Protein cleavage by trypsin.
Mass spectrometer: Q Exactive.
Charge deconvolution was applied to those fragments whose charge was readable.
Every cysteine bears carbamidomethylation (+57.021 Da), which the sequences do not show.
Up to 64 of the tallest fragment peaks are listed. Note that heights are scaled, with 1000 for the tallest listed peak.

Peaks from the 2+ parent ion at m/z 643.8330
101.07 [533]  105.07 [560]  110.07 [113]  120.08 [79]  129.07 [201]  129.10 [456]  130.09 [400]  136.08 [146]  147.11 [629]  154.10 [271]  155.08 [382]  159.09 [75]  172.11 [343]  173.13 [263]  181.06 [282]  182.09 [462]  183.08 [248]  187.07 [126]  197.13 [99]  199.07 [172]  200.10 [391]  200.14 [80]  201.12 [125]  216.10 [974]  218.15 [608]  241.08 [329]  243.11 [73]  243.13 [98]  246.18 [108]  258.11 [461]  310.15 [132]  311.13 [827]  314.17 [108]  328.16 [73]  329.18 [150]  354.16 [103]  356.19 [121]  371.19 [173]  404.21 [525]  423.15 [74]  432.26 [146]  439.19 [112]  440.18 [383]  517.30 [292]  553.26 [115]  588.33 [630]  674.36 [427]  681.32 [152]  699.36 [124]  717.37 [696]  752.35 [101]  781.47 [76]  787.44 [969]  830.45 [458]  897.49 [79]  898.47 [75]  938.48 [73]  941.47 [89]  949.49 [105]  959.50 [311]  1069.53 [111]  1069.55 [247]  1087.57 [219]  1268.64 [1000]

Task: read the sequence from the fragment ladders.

The precursor appears at m/z 643.8330 with charge 2+; its neutral mass is 1285.651 Da.

y series, read from the C-terminus, beginning at water plus a proton (19.018):
y1 147.11: +128.09 = K
y2 218.15: +71.04 = A
y(n) 404.21: +186.06 = a gap that could be W, or A + D, or E + G
y(n) 517.30: +113.09 = L/I
y(n) 588.33: +71.03 = A
y(n) 717.37: +129.04 = E
y(n) 830.45: +113.08 = L/I
y(n) 959.50: +129.05 = E
y(n) 1087.57: +128.07 = Q
Difference between MH+ and the last y ion: 199.09 = a gap that could be A + Q

b ladder as read from the N-terminus, with a proton (1.007) as the base:
b2 200.10: +199.09 = a gap that could be A + Q
b3 328.16: +128.06 = Q

These singly charged ions give only part of the sequence: (199.09 Da)QELEAL(186.06 Da)AK. Mass does not tell L from I, so L stands for either.

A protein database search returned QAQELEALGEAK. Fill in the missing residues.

Gap 199.09 -> QA (199.096)
Gap 186.06 -> GE (186.064)
Total: 1285.651 Da calculated, 1285.651 Da from the precursor.

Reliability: 0.99
Labelled peaks: 311.13 = b3-NH3+, 717.37 = y7+, 588.33 = y6+, 147.11 = y1+, 218.15 = y2+, 101.07 = a1+, 404.21 = y4+, 182.09 = b2-H2O+, 258.11 = int QE, 830.45 = y8+, 129.10 = y1-H2O+, 130.09 = y1-NH3+, 200.10 = b2+, 440.18 = b4-NH3+, 172.11 = a2+, 959.50 = y9+, 517.30 = y5+, 183.08 = b2-NH3+, 1069.55 = y10-H2O+, 1087.57 = y10+, 371.19 = int QEL, 681.32 = b6-H2O+, 329.18 = y3-H2O+, 310.15 = b3-H2O+, 187.07 = int GE, 201.12 = y2-NH3+, 699.36 = y7-H2O+, 553.26 = b5-NH3+, 439.19 = b4-H2O+, 314.17 = int LEA, 752.35 = b7-H2O+, 243.13 = int EL, 200.14 = y2-H2O+, 328.16 = b3+